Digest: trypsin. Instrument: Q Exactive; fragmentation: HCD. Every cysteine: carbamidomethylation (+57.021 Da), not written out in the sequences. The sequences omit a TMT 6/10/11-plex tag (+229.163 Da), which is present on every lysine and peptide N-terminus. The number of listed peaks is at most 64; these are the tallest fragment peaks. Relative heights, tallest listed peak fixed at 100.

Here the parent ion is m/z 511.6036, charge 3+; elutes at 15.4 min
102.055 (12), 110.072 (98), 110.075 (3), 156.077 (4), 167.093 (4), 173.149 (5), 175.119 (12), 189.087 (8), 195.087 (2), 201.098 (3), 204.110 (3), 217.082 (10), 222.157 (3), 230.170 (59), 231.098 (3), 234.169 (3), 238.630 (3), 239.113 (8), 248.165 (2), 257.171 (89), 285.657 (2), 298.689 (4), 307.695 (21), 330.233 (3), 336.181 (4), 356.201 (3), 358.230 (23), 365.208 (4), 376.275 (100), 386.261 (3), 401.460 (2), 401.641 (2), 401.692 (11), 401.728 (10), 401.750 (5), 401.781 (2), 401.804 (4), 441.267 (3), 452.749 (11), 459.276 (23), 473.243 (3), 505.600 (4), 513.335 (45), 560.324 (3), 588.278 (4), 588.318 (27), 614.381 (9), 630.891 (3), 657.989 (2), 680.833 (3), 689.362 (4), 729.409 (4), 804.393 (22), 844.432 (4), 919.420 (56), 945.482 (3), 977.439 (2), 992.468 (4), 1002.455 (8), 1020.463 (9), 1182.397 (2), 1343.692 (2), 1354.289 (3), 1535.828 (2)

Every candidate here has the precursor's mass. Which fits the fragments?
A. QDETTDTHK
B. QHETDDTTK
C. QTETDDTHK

C. Matched b and y ions: 11 for A, 2 for B and 17 for C.

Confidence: 99%
Assigned peaks:
y1 376.275
y2 513.335
y2++ 257.171
y3 614.381
y3++ 307.695
y4 729.409
y4++ 365.208
y5 844.432
y6 945.482
y6++ 473.243
b1 358.230
b2 459.276
b3 588.318
b4 689.362
b5 804.393
b6 919.420
b7 1020.463
y3-H2O++ 298.689
y4-H2O++ 356.201
b2-H2O 441.267
b7-H2O 1002.455
a1 330.233
a3 560.324
a7 992.468
prec-H2O+++ 505.600
int TD-CO 189.087
int TD 217.082
int TE 231.098
int TH 239.113
imm. E 102.055
imm. H 110.072
intact tag 230.170